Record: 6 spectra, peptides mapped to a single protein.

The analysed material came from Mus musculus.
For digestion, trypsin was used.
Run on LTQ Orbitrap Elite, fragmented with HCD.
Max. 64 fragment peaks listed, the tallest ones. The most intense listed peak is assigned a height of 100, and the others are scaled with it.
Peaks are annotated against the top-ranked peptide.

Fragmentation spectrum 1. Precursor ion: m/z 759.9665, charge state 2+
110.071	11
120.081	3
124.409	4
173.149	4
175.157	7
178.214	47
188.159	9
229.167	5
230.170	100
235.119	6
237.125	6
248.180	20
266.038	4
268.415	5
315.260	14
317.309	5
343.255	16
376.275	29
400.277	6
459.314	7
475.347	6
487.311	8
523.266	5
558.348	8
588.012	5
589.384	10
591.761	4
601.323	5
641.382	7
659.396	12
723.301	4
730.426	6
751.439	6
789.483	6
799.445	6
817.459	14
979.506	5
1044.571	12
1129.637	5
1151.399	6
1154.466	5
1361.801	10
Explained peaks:
376.275  y1 +K(+229.16)
475.347  y2 +V
589.384  y3 +N
343.255  b1 +(+229.16)-L
400.277  b2 +G
487.311  b3 +S
558.348  b4 +A
659.396  b5 +T
730.426  b6 +A
817.459  b7 +S
1044.571  b9 +IN
641.382  b5-H2O
799.445  b7-H2O
315.260  a1
459.314  a3
751.439  p-NH3^2+
230.170  tag ion
Peptide call: (+229.16)-LGSATASINVK(+229.16)
How sure: near certain, 99%
Next best: -

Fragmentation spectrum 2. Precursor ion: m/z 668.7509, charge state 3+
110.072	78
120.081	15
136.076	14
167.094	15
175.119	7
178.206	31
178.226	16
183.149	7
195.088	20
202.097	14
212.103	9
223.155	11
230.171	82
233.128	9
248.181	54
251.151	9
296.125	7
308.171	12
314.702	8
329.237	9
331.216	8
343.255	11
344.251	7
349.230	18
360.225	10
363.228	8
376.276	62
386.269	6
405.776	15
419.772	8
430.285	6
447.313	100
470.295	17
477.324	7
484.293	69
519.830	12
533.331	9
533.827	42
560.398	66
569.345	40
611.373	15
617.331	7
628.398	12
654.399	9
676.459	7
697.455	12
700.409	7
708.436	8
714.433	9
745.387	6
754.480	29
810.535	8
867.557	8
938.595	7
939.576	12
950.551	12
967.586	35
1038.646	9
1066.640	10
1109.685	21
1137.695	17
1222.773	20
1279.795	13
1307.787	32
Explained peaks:
376.276  y1 +K(+229.16)
447.313  y2 +A
560.398  y3 +L
697.455  y4 +H
349.230  y4^2+
754.480  y5 +G
867.557  y6 +L
938.595  y7 +A
1279.795  y10 +LEV
386.269  b1 +(+229.16)-R
628.398  b3 +IE
314.702  b3^2+
363.228  b4^2+ +P
419.772  b5^2+ +L
967.586  b6 +E
484.293  b6^2+
1066.640  b7 +V
533.827  b7^2+
1137.695  b8 +A
569.345  b8^2+
1307.787  b10 +LG
654.399  b10^2+
430.285  y2-NH3
611.373  b3-NH3
950.551  b6-NH3
1038.646  a7
1109.685  a8
167.094  int. GH-CO
195.088  int. GH
223.155  int. HL-CO
251.151  int. HL
308.171  int. LGH
110.072  immonium H
230.171  tag ion
Peptide call: (+229.16)-RIEPLEVALGHLAK(+229.16)
How sure: near certain, 99%
Next best: -

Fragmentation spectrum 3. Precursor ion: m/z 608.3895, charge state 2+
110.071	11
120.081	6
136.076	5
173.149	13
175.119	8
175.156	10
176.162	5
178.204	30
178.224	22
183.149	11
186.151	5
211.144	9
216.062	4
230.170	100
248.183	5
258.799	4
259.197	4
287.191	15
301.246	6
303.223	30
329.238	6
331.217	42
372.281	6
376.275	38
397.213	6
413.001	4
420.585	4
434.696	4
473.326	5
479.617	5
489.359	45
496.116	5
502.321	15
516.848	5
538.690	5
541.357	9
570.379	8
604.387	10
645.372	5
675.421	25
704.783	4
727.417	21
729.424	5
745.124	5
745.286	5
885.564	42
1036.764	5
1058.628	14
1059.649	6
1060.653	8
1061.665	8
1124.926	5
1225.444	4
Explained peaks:
376.275  y1 +K(+229.16)
489.359  y2 +L
604.387  y3 +D
675.421  y4 +A
885.564  y6 +PI
331.217  b1 +(+229.16)-T
541.357  b3 +PI
727.417  b5 +AD
303.223  a1
230.170  tag ion
Peptide call: (+229.16)-TPIADLK(+229.16)
How sure: very likely, 95%
Next best: -

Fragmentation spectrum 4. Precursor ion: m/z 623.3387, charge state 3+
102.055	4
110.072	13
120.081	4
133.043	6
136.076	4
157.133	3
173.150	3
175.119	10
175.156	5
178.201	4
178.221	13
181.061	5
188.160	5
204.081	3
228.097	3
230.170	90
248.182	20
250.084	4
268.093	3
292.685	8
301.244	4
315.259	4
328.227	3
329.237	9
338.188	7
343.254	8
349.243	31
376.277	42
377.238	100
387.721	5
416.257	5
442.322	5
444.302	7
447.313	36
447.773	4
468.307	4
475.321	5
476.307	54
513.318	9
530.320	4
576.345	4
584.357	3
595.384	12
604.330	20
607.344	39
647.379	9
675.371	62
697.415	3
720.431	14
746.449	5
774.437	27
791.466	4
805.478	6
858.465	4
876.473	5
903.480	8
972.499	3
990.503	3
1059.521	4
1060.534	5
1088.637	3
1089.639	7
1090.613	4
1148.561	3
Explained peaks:
376.277  y1 +K(+229.16)
447.313  y2 +A
607.344  y3 +C(+57.02)
720.431  y4 +L
791.466  y5 +A
343.254  b1 +(+229.16)-L
444.302  b2 +T
604.330  b3 +C(+57.02)
675.371  b4 +A
774.437  b5 +V
903.480  b6 +E
990.503  b7 +S
387.721  y5-NH3^2+
972.499  b7-H2O
315.259  a1
576.345  a3
647.379  a4
102.055  immonium E
133.043  immonium C(cam)
230.170  tag ion
Peptide call: (+229.16)-LTC(+57.02)AVESSALC(+57.02)AK(+229.16)
How sure: near certain, 99%
Next best: -

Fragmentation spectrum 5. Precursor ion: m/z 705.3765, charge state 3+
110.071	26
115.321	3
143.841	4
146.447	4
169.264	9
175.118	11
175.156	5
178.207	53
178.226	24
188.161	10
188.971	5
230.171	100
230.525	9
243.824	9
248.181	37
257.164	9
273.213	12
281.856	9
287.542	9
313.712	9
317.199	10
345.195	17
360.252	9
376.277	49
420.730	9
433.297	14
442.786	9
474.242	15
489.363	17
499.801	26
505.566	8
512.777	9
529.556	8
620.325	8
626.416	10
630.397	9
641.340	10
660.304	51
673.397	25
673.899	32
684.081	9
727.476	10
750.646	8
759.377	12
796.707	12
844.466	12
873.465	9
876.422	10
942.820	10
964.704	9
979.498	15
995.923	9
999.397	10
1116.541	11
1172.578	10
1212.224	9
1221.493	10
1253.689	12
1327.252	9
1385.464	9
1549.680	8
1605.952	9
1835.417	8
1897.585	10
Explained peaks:
376.277  y1 +K(+229.16)
489.363  y2 +I
626.416  y3 +H
313.712  y3^2+
727.476  y4 +T
499.801  y6^2+ +DR
345.195  b1 +(+229.16)-D
474.242  b2 +E
660.304  b4 +AD
759.377  b5 +V
1116.541  b8 +LED
317.199  a1
110.071  immonium H
230.171  tag ion
Peptide call: (+229.16)-DEADVLEDDRTHIK(+229.16)
How sure: near certain, 99%
Next best: -

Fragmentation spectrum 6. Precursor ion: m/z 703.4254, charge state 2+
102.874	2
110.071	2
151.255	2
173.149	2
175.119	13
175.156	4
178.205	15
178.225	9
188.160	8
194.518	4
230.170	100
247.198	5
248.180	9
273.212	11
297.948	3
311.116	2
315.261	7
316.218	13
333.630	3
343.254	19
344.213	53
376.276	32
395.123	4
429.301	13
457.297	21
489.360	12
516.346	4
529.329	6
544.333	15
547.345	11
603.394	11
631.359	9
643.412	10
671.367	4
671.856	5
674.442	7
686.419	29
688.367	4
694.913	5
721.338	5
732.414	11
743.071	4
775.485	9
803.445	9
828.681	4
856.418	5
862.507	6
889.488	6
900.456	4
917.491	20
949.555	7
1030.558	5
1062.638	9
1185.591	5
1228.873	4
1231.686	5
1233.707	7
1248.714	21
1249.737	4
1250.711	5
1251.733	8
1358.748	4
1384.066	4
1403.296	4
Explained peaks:
376.276  y1 +K(+229.16)
489.360  y2 +L
603.394  y3 +N
674.442  y4 +A
775.485  y5 +T
862.507  y6 +S
949.555  y7 +S
1062.638  y8 +L
344.213  b1 +(+229.16)-N
457.297  b2 +L
544.333  b3 +S
631.359  b4 +S
732.414  b5 +T
803.445  b6 +A
917.491  b7 +N
1030.558  b8 +L
900.456  b7-NH3
316.218  a1
429.301  a2
889.488  a7
694.913  p-NH3^2+
230.170  tag ion
Peptide call: (+229.16)-NLSSTANLK(+229.16)
How sure: near certain, 99%
Next best: -

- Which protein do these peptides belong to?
  Titin (Ttn, A2ASS6).